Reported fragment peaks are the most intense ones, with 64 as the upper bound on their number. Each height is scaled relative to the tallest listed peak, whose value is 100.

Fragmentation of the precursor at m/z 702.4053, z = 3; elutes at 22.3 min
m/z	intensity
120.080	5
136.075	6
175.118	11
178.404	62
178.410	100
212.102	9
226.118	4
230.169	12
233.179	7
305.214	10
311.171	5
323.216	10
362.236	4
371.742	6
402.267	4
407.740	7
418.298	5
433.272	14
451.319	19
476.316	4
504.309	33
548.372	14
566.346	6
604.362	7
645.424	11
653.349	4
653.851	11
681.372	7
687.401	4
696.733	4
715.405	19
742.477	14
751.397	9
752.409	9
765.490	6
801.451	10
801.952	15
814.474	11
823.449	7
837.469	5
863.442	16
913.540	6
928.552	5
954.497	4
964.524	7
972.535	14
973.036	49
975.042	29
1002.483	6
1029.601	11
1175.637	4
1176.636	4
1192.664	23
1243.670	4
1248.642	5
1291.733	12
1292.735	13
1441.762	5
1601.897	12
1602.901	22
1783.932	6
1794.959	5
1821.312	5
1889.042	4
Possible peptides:
1) [TMTpro]-GAAPNVVYTYTGK[TMTpro]R (99%)
PTMs: a TMTpro tag on the N-terminus and a TMTpro tag on K13
Molecular formula: C83[13C]14H155N21[15N]4O26
Calculated monoisotopic mass: 2104.1926 Da
Mass error: +0.7 ppm
Intensity explained: 34%
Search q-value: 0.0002
Precursor neutral mass: 2104.194 Da
Order not shown by the fragments: P4-N5, G12-K13
Annotation: 136.075 [imm. Y]; 175.118 [y1]; 305.214 [intact tag]; 311.171 [internal PNV]; 362.236 [b1]; 433.272 [b2]; 476.316 [a3]; 504.309 [b3]; 696.733 [p-NH3³⁺]; 715.405 [b5]; 765.490 [y4]; 801.451 [y11²⁺]; 801.952 [y11²⁺ isotope]; 814.474 [b6]; 913.540 [b7]; 928.552 [y5]; 1029.601 [y6]; 1175.637 [y7-NH3]; 1176.636 [y7-NH3 isotope]; 1192.664 [y7]; 1291.733 [y8]; 1292.735 [y8 isotope]; 1441.762 [b11]; 1601.897 [y11]; 1602.901 [y11 isotope]

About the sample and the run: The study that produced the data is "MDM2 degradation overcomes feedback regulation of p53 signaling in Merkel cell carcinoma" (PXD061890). The sample originates from Homo sapiens. Proteins were digested with trypsin. Which instrument and fragmentation? Orbitrap Fusion Lumos and HCD.